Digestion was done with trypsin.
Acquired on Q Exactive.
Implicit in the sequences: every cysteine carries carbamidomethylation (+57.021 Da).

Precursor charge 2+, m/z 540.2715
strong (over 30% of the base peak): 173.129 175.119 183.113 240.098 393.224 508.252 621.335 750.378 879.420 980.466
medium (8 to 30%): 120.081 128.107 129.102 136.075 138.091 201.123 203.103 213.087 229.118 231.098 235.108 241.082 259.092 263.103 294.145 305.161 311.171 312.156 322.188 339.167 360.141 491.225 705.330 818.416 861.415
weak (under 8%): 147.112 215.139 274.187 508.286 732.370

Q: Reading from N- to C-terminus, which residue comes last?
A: Residue: arginine (R).

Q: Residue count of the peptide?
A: The peptide is 9 residues long.

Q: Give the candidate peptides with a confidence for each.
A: VTEEIN[+0.9840]AFR
Confidence: very strong

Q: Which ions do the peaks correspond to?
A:
175.119	y1
322.188	y2
393.224	y3
508.252	y4
621.335	y5
311.171	y5²⁺
750.378	y6
879.420	y7
980.466	y8
201.123	b2
305.161	y2-NH3
491.225	y4-NH3
732.370	y6-H2O
861.415	y7-H2O
183.113	b2-H2O
312.156	b3-H2O
173.129	a2
203.103	TE-CO internal
213.087	TE-H2O internal
229.118	IN[+0.9840] internal
231.098	TE internal
241.082	EE-H2O internal
259.092	EE internal
360.141	TEE internal
120.081	imm(F)

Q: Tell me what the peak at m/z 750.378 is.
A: The identity of the m/z 750.378 peak is y6: the last 6 residues (EINAFR), charge 1+.

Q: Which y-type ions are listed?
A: y1, y2, y3, y4, y5, y6, y7 and y8.

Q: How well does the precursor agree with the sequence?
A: We calculate m/z 540.2720, so the error is -1.0 ppm.